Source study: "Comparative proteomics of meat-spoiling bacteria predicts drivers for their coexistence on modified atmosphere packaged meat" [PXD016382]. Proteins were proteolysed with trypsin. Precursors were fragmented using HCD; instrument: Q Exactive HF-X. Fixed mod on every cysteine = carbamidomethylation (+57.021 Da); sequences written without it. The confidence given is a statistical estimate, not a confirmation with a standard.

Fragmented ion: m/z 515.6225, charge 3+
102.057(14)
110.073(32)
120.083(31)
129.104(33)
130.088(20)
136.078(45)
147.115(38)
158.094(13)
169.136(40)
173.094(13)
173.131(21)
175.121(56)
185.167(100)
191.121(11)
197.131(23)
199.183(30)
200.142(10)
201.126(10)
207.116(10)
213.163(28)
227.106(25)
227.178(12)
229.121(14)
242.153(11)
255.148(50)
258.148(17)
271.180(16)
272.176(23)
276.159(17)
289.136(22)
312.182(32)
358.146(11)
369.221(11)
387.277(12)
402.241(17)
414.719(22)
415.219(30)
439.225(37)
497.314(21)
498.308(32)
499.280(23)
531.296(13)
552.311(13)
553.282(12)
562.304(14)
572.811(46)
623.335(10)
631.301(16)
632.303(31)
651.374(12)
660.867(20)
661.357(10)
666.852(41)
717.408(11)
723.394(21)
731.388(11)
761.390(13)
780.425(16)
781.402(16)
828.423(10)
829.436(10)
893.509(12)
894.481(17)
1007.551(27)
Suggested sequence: VLSTHNIEVIYEK (99%)
PTMs: none
Matched intensity: 42%
Backbone bonds with an ion: 12 of 12
Protein: DeoR/GlpR family DNA-binding transcription regulator (RAK27_03885, A0AAW9K3I5)
Organism: Carnobacterium maltaromaticum
Peak identities:
- imm. E, 102.06
- imm. H, 110.07
- y1-H2O, 129.10
- y1-NH3, 130.09
- imm. Y, 136.08
- y1, 147.12
- a2, 185.17
- b2, 213.16
- y2-H2O, 258.15
- y2, 276.16
- y3, 439.23
- y4, 552.31
- y9++, 572.81
- y10++, 623.34
- y5, 651.37
- y11++, 666.85
- y12++, 723.39
- y6, 780.43
- y7, 893.51
- b8, 894.48
- y8, 1007.55